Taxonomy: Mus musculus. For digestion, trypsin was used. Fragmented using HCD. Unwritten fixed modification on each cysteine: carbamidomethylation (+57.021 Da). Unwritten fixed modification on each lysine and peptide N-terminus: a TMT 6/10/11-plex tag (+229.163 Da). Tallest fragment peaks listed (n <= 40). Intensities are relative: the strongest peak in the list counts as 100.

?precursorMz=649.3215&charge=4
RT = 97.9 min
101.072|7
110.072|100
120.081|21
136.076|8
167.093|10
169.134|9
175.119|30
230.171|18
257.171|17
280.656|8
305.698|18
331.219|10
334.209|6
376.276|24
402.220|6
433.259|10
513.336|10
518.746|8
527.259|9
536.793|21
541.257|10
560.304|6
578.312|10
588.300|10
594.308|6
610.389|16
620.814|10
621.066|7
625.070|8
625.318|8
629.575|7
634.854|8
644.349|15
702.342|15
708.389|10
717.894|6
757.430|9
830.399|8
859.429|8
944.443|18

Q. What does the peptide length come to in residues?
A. A total of 19 residues.

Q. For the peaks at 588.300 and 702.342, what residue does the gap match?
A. Difference 114.042, in line with asparagine (N) (residue mass 114.043).

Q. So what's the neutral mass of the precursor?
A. 2593.257 Da = 4 × (m/z − 1.00728).

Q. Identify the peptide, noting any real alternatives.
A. DGWNQNHFIT(ph)PVSTLERDR (almost certain)

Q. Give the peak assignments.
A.
y1 175.119
y9^2 536.793
b2 402.220
b3 588.300
b4 702.342
b5 830.399
b6 944.443
b7^2 541.257
y7-NH3 859.429
y10-H3PO4^2 578.312
y11-H3PO4^2 634.854
y12-H3PO4^2 708.389
a3 560.304
immonium Q 101.072
immonium H 110.072
immonium F 120.081
whole tag 230.171

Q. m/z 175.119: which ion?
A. You are looking at y1 at m/z 175.119, which corresponds to the last residue (R), charge 1+.

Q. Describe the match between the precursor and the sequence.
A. Theoretical m/z = 649.3142, thus error = +11.2 ppm.

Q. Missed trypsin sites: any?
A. Missed cleavage count: 1; located after R17.